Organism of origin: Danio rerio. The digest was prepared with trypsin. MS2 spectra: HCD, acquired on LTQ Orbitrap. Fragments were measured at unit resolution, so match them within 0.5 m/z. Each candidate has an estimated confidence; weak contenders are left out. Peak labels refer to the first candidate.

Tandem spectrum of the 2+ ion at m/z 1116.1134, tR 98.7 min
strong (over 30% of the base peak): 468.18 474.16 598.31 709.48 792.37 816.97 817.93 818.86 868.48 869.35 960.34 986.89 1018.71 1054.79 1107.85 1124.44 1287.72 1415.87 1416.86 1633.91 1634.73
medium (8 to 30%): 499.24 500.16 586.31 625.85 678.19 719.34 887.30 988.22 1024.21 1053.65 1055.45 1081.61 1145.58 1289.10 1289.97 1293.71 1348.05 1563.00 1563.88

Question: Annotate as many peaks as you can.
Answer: y8+ 868.48, y17++ 960.34, y14+ 1633.91, y11+ 1287.72, y14+ iso1 1634.73, y10+ 1124.44, y4+ 474.16, y12+ 1415.87, b6+ 598.31, y9+ 1053.65, y13+ 1563.00, y18++ 1024.21, b5+ 499.24, y13+ iso1 1563.88

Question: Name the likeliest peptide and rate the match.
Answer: ALQEGVAFQYAK[Carbamidomethyl]PLLAAEVR (90%)

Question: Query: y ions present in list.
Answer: y4, y8, y9, y10, y11, y12, y13, y14, y17 and y18.

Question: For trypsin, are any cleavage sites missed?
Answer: None were missed.

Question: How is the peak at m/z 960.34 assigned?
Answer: The peak at m/z 960.34 is assigned to y17++, which represents the last 17 residues (EGVAFQYAKPLLAAEVR), charge 2+.